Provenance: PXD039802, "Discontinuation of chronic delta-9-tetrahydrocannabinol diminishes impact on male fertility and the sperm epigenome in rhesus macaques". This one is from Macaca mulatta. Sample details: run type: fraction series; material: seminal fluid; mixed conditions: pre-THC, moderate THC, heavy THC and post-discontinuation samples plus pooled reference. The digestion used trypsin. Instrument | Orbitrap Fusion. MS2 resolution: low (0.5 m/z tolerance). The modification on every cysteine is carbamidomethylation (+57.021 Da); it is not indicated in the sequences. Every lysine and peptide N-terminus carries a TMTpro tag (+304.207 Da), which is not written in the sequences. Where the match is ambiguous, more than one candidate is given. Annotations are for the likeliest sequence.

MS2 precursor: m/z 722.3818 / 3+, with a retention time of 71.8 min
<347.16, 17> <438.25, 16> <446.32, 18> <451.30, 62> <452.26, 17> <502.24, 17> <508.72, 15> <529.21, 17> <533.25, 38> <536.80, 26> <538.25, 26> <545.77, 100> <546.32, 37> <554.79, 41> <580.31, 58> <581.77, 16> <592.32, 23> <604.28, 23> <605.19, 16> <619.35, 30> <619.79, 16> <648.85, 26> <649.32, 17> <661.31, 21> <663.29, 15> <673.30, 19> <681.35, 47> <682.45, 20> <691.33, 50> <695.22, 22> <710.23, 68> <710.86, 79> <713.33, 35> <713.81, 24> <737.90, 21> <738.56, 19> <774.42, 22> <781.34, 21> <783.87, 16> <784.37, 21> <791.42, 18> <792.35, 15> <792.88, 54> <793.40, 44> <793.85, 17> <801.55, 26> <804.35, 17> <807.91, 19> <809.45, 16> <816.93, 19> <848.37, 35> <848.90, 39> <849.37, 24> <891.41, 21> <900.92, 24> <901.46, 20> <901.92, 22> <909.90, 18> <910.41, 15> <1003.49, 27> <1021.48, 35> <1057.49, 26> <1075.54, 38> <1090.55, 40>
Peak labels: [(347.16, "y3"), (604.28, "y6"), (691.33, "y7"), (804.35, "y8"), (891.41, "y9"), (1075.54, "y11"), (538.25, "y11^2"), (581.77, "y12^2"), (661.31, "b3"), (774.42, "b4"), (1003.49, "b6"), (1090.55, "b7"), (681.35, "b10^2"), (737.90, "b11^2"), (781.34, "b12^2"), (909.90, "b15^2"), (673.30, "y7-H2O"), (900.92, "b15-H2O^2"), (446.32, "y9^2 or y4"), (533.25, "y5 or b2"), (807.91, "b13-H2O^2 or y16-H2O^2"), (816.93, "y16^2 or b13^2")]
Best hit: DIQLTQSPSSLSASVGDR (confident)
Mods: only the fixed ones | Elemental formula: C84[13C]7H154N24[15N]2O34 | Mass error: -2.8 ppm | Share of listed intensity explained: 31%